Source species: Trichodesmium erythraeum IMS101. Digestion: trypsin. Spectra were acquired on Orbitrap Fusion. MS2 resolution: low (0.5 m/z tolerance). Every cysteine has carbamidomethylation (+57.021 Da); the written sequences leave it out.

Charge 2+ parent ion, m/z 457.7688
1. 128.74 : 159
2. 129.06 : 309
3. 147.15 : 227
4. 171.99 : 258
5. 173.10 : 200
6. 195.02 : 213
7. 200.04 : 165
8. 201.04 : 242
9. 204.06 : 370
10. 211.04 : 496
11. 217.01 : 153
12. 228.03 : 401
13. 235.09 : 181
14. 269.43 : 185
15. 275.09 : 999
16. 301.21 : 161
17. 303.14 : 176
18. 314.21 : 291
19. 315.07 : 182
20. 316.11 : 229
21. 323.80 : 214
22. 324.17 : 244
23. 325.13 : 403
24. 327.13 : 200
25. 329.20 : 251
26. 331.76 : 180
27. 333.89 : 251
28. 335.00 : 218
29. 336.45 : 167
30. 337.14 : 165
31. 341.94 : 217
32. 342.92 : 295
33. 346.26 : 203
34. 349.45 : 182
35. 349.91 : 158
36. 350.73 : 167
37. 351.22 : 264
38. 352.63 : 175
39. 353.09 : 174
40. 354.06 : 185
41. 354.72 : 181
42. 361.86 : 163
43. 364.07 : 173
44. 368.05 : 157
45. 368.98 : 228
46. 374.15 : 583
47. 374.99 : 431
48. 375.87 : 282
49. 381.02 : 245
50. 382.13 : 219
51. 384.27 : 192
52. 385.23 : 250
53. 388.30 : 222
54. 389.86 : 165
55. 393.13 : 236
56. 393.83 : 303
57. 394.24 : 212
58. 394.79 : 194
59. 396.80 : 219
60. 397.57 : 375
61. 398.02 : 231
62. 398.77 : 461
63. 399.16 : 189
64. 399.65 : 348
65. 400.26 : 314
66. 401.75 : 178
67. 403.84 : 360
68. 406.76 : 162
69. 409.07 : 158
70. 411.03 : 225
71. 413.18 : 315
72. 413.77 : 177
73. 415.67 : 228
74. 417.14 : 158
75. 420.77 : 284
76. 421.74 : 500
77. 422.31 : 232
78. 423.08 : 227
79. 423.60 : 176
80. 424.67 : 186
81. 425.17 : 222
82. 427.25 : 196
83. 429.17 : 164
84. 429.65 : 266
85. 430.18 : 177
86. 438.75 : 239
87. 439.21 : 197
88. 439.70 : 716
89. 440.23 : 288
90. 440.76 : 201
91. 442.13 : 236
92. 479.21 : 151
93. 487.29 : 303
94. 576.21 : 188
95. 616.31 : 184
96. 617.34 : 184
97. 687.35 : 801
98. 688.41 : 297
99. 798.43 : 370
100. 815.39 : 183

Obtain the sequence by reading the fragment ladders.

Precursor m/z = 457.7688, charge = 2+, neutral mass = 913.523 Da.

The y series is read from the C-terminus and starts from water plus a proton (19.018):
y2 204.06: +185.04 = a mass that would fit A + N, or G + K/Q
y3 275.09: +71.03 = A
y4 374.15: +99.06 = V
y5 487.29: +113.14 = L/I
y6 616.31: +129.02 = E
y7 687.35: +71.04 = A
y8 815.39: +128.04 = K/Q
Difference between MH+ and the last y ion: 99.14 = V

What the steps support is V(K/Q)AELVA<gap 185.04>; they leave the rest open. I and L are not distinguished.

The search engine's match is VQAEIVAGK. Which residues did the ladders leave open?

The gap of 185.04 is GK, calculated 185.116.
Whole peptide: calculated 913.523 Da, measured 913.523.

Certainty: near certain
Matched peaks: {"129.06": "y(1)-18", "200.04": "a(2)", "204.06": "y(2)", "211.04": "b(2)-17", "228.03": "b(2)", "275.09": "y(3)", "374.15": "y(4)", "487.29": "y(5)", "616.31": "y(6)", "687.35": "y(7)", "688.41": "y(7) M+1", "815.39": "y(8)"}